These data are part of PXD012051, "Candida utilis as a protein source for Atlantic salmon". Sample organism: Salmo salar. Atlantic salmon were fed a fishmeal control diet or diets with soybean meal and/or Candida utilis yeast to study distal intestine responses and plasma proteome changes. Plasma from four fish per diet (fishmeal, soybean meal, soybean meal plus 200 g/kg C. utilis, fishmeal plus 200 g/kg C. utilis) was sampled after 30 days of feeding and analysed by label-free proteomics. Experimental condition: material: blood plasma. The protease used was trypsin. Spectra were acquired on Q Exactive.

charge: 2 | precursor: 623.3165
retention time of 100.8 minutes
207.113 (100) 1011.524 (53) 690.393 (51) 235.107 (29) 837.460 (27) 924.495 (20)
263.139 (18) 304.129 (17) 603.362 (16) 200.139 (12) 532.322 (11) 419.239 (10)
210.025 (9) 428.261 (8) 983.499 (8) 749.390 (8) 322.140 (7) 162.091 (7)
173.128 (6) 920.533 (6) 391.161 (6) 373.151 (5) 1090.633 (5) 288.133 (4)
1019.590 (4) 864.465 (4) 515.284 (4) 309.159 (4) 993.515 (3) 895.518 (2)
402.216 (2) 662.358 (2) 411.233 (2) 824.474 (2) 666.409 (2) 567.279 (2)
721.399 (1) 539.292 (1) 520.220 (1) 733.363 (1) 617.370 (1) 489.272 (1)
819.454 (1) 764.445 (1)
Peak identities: {"263.14": "y2+ +PF", "419.24": "y3+ +R", "532.32": "y4+ +L", "603.36": "y5+ +A", "690.39": "y6+ +S", "837.46": "y7+ +F", "924.50": "y8+ +S", "1011.52": "y9+ +S", "235.11": "b2+ +SF", "322.14": "b3+ +S", "983.50": "b9+", "402.22": "y3-NH3+", "819.45": "y7-H2O+", "993.52": "y9-H2O+", "304.13": "b3-H2O+", "391.16": "b4-H2O+", "207.11": "a2+", "428.26": "int. SALR"}
Proposed peptides:
- SFSSFSALRPF [0.99]
PTMs: none | Elemental formula: C59H84N14O16 | Precursor mass error: -0.4 ppm | Share of listed intensity explained: 80% | Bond coverage: 8 of 10 | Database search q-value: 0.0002 | Order taken from the database: S1-F2, P10-F11